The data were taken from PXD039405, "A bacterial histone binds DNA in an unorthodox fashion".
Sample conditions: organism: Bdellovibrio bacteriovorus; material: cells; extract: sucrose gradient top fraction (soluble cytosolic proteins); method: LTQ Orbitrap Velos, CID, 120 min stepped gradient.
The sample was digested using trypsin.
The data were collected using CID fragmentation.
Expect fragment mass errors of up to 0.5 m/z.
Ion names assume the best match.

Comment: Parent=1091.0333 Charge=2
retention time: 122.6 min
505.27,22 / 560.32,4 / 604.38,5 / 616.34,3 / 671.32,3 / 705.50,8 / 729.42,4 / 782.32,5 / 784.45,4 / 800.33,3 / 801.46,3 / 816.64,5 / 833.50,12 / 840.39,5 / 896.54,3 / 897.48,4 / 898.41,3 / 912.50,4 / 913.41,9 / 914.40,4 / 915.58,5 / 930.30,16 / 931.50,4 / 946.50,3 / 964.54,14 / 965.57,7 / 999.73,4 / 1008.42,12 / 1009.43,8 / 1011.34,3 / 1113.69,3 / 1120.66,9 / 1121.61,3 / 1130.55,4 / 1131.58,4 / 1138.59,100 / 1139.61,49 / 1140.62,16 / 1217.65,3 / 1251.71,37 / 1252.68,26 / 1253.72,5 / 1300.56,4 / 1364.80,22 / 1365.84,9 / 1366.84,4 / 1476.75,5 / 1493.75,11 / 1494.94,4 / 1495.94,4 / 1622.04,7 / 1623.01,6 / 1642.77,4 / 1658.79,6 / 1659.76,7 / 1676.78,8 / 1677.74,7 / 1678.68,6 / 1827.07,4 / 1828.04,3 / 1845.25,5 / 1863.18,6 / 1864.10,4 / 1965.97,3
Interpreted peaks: {"y5": 505.27, "y6": 604.38, "y7": 705.50, "y8": 833.50, "y9": 964.54, "y11": 1138.59, "y12": 1251.71, "y13": 1364.80, "y14": 1493.75, "b5": 560.32, "b8": 930.30, "b10": 1130.55, "b11": 1217.65, "b15": 1676.78, "y9-H2O": 946.50, "y11-H2O": 1120.66, "b6-NH3": 671.32, "b7-NH3": 800.33, "b8-H2O": 912.50, "b8-NH3": 913.41, "b15-H2O": 1658.79, "b15-NH3": 1659.76, "b8-NH3 isotope": 914.40, "y9 isotope": 965.57, "b10 isotope": 1131.58, "y11 isotope": 1139.61, "y12 isotope": 1252.68, "y13 isotope": 1365.84, "y14 isotope": 1494.94, "b15 isotope": 1677.74}
Possible peptides: {"GEQNMQELISSMQTVSVTAK": 0.99}
Modified residues: none
Molecular formula: C89H153N25O34S2
Bond coverage: 11 of 19
Organism: Bdellovibrio bacteriovorus
Order not shown by the fragments: G1-M5, S16-K20